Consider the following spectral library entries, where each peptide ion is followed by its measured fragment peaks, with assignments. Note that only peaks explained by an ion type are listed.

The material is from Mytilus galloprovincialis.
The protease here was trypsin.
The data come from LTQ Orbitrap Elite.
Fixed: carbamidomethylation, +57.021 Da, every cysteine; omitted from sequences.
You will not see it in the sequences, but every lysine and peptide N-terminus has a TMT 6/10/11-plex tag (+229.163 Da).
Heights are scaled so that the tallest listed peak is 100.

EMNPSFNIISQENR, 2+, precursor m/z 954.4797
120.081:12 "F immonium"
175.119:36 "y(1)+"
230.171:100 "intact tag"
272.137:13 "y(2)-NH3+"
289.162:23 "y(2)+"
331.218:49 "a(1)+"
359.213:94 "b(1)+"
401.181:9 "y(3)-NH3+"
418.207:12 "y(3)+"
446.204:27 "internal NPSF"
462.259:19 "a(2)+"
490.253:42 "b(2)+"
559.286:27 "internal PSFNI"
576.302:26 "a(3)+"
604.297:73 "b(3)+"
633.296:18 "y(5)+"
746.377:10 "y(6)+"
788.383:22 "b(5)+"
859.460:14 "y(7)+"
973.508:12 "y(8)+"
1021.498:11 "a(7)+"
1049.492:55 "b(7)+"
1207.605:9 "y(10)+"
1304.658:52 "y(11)+"
1549.735:22 "y(13)+"
Match probability: 0.99